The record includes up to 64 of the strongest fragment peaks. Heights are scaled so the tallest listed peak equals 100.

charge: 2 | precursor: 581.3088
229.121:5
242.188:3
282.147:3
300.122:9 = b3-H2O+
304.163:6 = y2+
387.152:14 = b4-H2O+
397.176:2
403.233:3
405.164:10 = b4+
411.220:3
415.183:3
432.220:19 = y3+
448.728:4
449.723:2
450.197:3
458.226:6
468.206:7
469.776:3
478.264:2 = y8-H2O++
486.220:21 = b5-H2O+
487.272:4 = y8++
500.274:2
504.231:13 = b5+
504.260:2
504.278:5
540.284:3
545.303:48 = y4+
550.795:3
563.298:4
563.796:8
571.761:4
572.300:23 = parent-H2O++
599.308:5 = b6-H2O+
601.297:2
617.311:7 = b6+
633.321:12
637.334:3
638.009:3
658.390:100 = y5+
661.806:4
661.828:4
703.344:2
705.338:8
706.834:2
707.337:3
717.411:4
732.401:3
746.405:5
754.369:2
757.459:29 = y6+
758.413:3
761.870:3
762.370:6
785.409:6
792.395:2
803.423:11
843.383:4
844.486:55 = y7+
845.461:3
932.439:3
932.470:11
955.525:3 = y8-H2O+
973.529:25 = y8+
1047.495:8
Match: STESVILQER - 99%
PTMs: none
Elemental formula: C48H84N14O19
Calculated monoisotopic mass: 1160.6037 Da
Matched intensity: 66%
Bonds covered: 7 of 9
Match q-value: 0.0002
Neutral mass: 1160.603 Da
Residues the ladder does not order: S1-T2, E9-R10

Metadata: The sample was taken from Bos taurus. Conditions of this sample: material: feces; setting: rewilded free-ranging herd, forest and coastal foraging; extract: microbial cell protein, in-gel tryptic digest. The enzyme used for digestion was trypsin. What were the spectra measured on? timsTOF Pro.